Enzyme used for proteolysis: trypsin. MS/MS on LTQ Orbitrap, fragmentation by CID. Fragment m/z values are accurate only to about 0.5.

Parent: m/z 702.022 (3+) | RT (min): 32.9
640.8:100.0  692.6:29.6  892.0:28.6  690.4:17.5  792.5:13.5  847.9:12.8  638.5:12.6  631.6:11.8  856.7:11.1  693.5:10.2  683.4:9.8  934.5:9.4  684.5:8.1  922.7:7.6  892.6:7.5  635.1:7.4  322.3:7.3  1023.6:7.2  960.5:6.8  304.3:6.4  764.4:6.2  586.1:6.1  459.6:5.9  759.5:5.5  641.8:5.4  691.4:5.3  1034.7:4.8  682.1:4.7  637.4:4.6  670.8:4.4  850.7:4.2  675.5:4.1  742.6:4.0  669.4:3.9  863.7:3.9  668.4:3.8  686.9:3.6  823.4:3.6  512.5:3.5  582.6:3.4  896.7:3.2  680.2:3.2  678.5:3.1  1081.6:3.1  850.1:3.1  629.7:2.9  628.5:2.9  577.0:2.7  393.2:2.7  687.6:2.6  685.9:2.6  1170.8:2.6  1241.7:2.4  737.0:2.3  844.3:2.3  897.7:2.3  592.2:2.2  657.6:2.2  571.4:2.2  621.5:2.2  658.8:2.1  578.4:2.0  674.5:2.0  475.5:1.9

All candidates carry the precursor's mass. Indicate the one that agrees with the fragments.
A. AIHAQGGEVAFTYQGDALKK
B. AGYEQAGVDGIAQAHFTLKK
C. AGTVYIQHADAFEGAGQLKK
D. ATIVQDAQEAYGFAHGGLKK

AIHAQGGEVAFTYQGDALKK, option A.

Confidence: 0.90
Labelled peaks:
y18+++: 640.8
y17++: 892.0
y15++: 792.5
y16-H2O++ or y16-NH3++: 847.9
y6+: 631.6
y16++: 856.7
b10+: 934.5
y8+: 922.7
b3+: 322.3
y9+: 1023.6
y18++: 960.5
b3-H2O+: 304.3
b8+: 764.4
y10++: 586.1
y7+: 759.5
b9+: 863.7
b16++: 823.4
b11+: 1081.6
b4+: 393.2
y10+: 1170.8
y11+: 1241.7
y11++: 621.5
b6+: 578.4